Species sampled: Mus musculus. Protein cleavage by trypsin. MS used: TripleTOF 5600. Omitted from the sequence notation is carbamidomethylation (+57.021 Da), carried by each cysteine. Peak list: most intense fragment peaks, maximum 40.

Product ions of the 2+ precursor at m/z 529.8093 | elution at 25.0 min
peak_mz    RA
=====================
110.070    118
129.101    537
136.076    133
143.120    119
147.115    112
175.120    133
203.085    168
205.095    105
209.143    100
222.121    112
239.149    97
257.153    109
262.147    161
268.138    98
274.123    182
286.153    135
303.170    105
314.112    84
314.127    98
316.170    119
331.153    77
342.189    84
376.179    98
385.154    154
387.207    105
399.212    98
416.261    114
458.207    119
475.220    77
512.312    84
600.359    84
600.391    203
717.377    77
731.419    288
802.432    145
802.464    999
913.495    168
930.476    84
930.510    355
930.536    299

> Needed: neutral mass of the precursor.
Using (m/z − 1.00728) × 2, the mass is 1057.604 Da.

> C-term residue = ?
Arginine, symbol R.

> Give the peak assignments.
ion	m/z
y1	175.120
b2-H2O	239.149
int. AMA	274.123
y2-NH3	286.153
int. MAL	316.170
int. AMAL	387.207
y3	416.261
y4-NH3	512.312
y5	600.391
y6	731.419
y7	802.464
y8-NH3	913.495
y8	930.510

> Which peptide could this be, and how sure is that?
KQAMALLQR (99%)

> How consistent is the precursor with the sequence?
Calc. m/z 529.8106, error -2.4 ppm.